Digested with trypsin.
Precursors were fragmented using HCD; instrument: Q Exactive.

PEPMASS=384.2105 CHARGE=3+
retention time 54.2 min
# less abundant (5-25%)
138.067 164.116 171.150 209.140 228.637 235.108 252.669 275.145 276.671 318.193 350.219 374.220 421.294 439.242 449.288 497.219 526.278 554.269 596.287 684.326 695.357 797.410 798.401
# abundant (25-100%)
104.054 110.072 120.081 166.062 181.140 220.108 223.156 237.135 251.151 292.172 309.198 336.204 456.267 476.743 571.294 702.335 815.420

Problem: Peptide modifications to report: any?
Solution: Yes. Modification entry: a heavy SILAC label on R9.

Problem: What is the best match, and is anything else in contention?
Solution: VVHIMDFQR[Label:13C(6)] - secure, 99%

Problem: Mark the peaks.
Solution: 104.054 is immonium M, 110.072 is immonium H, 120.081 is immonium F, 171.150 is a2, 181.140 is y1, 209.140 is internal VH-CO, 223.156 is internal HI-CO, 228.637 is y3^2, 237.135 is internal VH, 251.151 is internal HI, 292.172 is y2-NH3, 309.198 is y2, 318.193 is b3-H2O, 336.204 is b3, 350.219 is internal VHI, 421.294 is a4, 439.242 is y3-NH3, 449.288 is b4, 456.267 is y3, 476.743 is y7^2, 497.219 is internal HIMD, 526.278 is y8^2, 554.269 is y4-NH3, 571.294 is y4, 684.326 is y5-H2O, 695.357 is b6, 702.335 is y5, 797.410 is y6-H2O, 815.420 is y6

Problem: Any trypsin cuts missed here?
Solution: Zero.